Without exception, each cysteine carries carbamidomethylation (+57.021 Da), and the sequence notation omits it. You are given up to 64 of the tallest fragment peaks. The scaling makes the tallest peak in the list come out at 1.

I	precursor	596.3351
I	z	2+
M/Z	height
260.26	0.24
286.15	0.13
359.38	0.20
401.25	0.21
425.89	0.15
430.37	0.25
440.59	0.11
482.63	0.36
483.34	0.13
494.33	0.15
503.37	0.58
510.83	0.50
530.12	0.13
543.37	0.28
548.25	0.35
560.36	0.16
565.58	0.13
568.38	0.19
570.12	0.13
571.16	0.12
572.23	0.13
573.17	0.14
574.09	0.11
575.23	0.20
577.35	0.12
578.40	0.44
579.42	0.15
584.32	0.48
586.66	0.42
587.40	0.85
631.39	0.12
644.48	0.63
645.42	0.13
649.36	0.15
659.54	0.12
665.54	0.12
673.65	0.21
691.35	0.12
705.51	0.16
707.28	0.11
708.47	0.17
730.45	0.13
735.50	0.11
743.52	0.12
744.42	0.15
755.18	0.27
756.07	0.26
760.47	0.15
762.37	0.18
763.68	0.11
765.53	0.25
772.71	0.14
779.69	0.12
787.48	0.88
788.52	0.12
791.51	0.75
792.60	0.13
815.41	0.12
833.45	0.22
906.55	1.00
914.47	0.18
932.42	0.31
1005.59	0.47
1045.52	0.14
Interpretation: ADVDFTIAVLK
Estimated probability: 99%
PTMs: none
Elemental formula: C55H90N12O17
Theoretical neutral mass: 1190.6547 Da
Precursor mass error: +0.8 ppm
Backbone bonds with an ion: 9 of 10
Observed mass: 1190.656 Da
Order not shown by the fragments: A1-D2
Annotation:
- y2, 260.26
- b3, 286.15
- y3, 359.38
- b4, 401.25
- y4, 430.37
- y9^2, 503.37
- y5, 543.37
- b5, 548.25
- precursor-H2O^2, 587.40
- b6-H2O, 631.39
- y6, 644.48
- y6+i, 645.42
- b6, 649.36
- b7-H2O, 744.42
- b7, 762.37
- y7, 791.51
- y7+i, 792.60
- b8-H2O, 815.41
- b8, 833.45
- y8, 906.55
- b9-H2O, 914.47
- b9, 932.42
- y9, 1005.59
- b10, 1045.52

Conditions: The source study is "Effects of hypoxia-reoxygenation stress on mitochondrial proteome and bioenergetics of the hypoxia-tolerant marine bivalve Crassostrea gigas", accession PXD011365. Sampled organism(s): Magallana gigas. The sample: material: gill mitochondria; extract: phosphoprotein-enriched mitochondrial proteins. The digesting enzyme was trypsin. Expect fragment mass errors of up to 0.5 m/z.